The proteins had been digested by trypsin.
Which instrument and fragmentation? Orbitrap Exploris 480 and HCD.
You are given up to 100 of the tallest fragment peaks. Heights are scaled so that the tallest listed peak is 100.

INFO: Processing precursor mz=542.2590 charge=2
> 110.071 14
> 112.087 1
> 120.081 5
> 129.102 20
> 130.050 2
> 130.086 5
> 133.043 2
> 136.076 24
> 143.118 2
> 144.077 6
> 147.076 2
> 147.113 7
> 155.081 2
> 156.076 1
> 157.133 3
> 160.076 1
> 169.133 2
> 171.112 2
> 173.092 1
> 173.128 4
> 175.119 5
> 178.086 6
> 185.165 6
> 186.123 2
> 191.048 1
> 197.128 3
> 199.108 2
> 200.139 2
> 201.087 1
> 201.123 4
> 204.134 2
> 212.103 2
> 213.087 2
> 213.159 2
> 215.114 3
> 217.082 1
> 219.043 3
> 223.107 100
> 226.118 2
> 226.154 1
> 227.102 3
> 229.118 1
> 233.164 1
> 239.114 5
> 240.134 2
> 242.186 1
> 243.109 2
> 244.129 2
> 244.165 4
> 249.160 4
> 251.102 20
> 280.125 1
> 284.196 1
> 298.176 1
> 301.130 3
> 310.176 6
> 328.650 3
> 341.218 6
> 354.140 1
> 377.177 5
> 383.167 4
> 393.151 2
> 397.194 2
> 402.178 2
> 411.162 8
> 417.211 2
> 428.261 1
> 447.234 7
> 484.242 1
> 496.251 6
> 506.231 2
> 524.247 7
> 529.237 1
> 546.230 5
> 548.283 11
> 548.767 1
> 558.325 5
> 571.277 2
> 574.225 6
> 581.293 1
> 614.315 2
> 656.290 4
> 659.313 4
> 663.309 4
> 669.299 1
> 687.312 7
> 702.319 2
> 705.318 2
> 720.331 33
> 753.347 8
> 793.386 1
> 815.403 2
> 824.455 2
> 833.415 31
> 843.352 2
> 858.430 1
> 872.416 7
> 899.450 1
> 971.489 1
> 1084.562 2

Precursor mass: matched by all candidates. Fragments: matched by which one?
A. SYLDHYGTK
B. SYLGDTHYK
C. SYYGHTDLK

Answer: B (SYLGDTHYK).

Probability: 99%
Assigned peaks:
| m/z | ion |
|---|---|
| 110.071 | imm. H |
| 129.102 | y1-H2O |
| 130.086 | y1-NH3 |
| 136.076 | imm. Y |
| 143.118 | int. LG-CO |
| 147.113 | y1 |
| 171.112 | int. LG |
| 217.082 | int. DT |
| 223.107 | a2 |
| 239.114 | int. TH |
| 251.102 | b2 |
| 301.130 | int. HY |
| 310.176 | y2 |
| 354.140 | int. DTH |
| 402.178 | int. THY |
| 411.162 | int. GDTH |
| 417.211 | y7^2 |
| 447.234 | y3 |
| 548.283 | y4 |
| 663.309 | y5 |
| 702.319 | y6-H2O |
| 720.331 | y6 |
| 815.403 | y7-H2O |
| 833.415 | y7 |